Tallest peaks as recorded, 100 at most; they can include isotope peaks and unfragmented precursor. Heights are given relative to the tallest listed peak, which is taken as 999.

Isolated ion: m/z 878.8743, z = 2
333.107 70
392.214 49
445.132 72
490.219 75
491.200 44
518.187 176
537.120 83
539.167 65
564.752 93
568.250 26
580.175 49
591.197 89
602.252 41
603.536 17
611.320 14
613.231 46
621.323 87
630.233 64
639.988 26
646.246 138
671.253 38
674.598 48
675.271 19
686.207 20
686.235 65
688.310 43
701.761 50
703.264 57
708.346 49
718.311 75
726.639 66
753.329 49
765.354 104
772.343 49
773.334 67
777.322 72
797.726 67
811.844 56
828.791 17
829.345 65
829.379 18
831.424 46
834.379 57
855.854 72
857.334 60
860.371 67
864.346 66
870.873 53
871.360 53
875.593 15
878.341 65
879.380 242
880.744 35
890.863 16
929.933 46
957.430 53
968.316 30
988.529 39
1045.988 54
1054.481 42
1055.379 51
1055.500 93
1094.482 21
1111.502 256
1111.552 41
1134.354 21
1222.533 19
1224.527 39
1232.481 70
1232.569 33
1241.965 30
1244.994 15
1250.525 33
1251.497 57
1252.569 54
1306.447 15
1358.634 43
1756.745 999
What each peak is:
1756.745 → p
1111.502 → y11
518.187 → b4
646.246 → b5
490.219 → y5-NH3
1232.481 → b11-H2O
773.334 → y7
860.371 → y8
686.235 → b6-NH3
703.264 → b6
957.430 → y9
392.214 → y4
1054.481 → y10
1250.525 → b11
1094.482 → y11-NH3
1222.533 → y12-NH3
675.271 → a6
Candidates:
  TDDWQGPPSHEDGSTK | 0.99
PTMs: none
Mass error: +0.2 ppm
Cleavages seen: 8 of 15
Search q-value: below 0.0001
Measured neutral mass: 1755.734 Da

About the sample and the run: Digestion of the proteins employed trypsin. Run on timsTOF Pro.